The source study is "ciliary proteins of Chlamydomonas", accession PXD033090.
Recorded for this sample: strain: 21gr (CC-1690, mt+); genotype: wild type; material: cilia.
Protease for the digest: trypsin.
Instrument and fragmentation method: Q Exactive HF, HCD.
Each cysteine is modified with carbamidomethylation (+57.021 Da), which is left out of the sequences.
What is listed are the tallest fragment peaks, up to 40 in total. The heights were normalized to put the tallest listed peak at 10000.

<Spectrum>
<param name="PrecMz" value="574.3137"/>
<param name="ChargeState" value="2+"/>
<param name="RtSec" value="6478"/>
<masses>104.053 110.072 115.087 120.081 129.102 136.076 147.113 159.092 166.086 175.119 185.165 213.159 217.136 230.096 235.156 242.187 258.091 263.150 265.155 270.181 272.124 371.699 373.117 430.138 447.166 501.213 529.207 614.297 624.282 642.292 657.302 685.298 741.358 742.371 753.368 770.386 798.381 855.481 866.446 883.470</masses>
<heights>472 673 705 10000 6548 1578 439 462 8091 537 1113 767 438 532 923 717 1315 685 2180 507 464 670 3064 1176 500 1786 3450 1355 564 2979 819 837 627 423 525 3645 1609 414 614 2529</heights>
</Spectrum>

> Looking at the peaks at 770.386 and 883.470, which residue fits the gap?
A difference of 113.084 is observed; it matches leucine or isoleucine (L/I), residue mass 113.084.

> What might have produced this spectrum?
IKPCDGVLVF
Probability correct: 98%

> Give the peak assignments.
120.081 is immonium F, 166.086 is y1, 185.165 is internal-VL-CO, 213.159 is internal-VL, 230.096 is internal-PC-CO, 242.187 is b2, 258.091 is internal-PC, 265.155 is y2, 270.181 is internal-GVL, 272.124 is internal-DGV, 373.117 is internal-PCD, 430.138 is internal-PCDG, 501.213 is internal-KPCD, 529.207 is internal-PCDGV, 614.297 is b5, 642.292 is internal-PCDGVL, 770.386 is b7, 855.481 is a8, 866.446 is b8-NH3, 883.470 is b8